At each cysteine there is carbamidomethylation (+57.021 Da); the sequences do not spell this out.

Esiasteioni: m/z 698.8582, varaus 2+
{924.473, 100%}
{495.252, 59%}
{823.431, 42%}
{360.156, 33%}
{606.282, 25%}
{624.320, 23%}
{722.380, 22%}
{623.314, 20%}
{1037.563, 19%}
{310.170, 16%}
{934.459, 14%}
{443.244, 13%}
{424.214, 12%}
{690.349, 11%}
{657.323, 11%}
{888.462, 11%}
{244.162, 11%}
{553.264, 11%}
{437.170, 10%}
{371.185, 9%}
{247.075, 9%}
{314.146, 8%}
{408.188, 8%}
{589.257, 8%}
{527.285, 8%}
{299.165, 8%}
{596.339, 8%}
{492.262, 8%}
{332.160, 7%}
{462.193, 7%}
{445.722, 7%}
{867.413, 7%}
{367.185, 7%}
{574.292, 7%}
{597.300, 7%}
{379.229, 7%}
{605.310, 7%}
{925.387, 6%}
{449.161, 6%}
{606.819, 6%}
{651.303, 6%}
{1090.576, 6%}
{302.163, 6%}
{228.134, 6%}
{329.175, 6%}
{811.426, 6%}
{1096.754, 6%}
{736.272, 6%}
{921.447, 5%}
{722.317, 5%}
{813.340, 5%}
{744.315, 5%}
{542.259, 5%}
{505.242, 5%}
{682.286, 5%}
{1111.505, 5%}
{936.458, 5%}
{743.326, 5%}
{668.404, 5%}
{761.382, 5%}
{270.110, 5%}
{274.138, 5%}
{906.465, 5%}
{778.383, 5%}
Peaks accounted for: 228.134 int. VQ, 247.075 b2, 314.146 int. QAN, 332.160 a3, 360.156 b3, 424.214 y3, 495.252 y4, 574.292 b5, 606.282 y5-17, 623.314 y5, 657.323 b6-18, 690.349 p-17(2+), 722.380 y6, 823.431 y7, 906.465 y8-18, 924.473 y8, 1037.563 y9
Proposed sequence: MDLLTTVQANYK
ID confidence: firm
PTMs: none
Monoisotopic mass: 1395.7068 Da
Error: -3.5 ppm
Explained intensity: 53%
Bonds covered: 8 of 11
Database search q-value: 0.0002
From protein: Predicted gene 15229 (Gm15229, A0ABJ3HNY8)
Position in protein: 304-315
Taxon: Mus musculus
Observed mass: 1395.702 Da

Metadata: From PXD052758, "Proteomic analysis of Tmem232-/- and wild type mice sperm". The specimen is from Mus musculus. Sample conditions: material: sperm from caudal epididymis; time: 8 weeks old; multiplexed genotypes: Tmem232 knockout and wild type. Protease for the digest: trypsin. Spectrometer: timsTOF Pro. Processing: isotope clusters collapsed and converted to charge 1; other peaks left as measured.